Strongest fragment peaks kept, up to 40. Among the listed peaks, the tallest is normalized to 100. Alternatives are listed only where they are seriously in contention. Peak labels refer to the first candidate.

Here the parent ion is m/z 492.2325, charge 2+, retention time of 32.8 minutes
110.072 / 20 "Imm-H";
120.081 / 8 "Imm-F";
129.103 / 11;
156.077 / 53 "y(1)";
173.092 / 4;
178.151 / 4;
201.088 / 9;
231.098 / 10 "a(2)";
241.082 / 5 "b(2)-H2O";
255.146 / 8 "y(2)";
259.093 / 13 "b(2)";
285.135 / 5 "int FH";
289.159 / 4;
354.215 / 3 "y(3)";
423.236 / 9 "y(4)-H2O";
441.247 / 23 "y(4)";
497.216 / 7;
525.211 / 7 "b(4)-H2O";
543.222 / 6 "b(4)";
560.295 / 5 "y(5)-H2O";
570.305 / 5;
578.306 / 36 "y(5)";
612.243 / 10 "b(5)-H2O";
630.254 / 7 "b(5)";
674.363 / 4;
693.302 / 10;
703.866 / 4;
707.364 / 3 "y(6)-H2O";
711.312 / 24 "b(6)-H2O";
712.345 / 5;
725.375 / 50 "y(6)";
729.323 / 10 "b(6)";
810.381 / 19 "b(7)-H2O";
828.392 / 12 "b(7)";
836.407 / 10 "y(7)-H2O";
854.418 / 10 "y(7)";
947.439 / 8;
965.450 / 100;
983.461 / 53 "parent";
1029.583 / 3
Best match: EEFHSVVH
Confidence: high
Monoisotopic mass: 982.4508 Da | Explained intensity: 70% | Backbone bonds with an ion: 7 of 7 | Protein match: Dystonin (DST, Q03001) | Residues: 6925-6932 | Precursor neutral mass: 982.450 Da

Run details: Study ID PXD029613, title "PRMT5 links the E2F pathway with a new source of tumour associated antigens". Species: Homo sapiens. HLA class I complexes immunoprecipitated with W6/32 antibody, eluted with acetic acid, peptides separated on ProSwift RP-1S into two pooled fractions (even/odd), label-free, Orbitrap Fusion Lumos. The sample: strain: HCT116; material: colon cancer cells. Protease treatment was omitted before the peptides were measured. The data come from Orbitrap Fusion Lumos.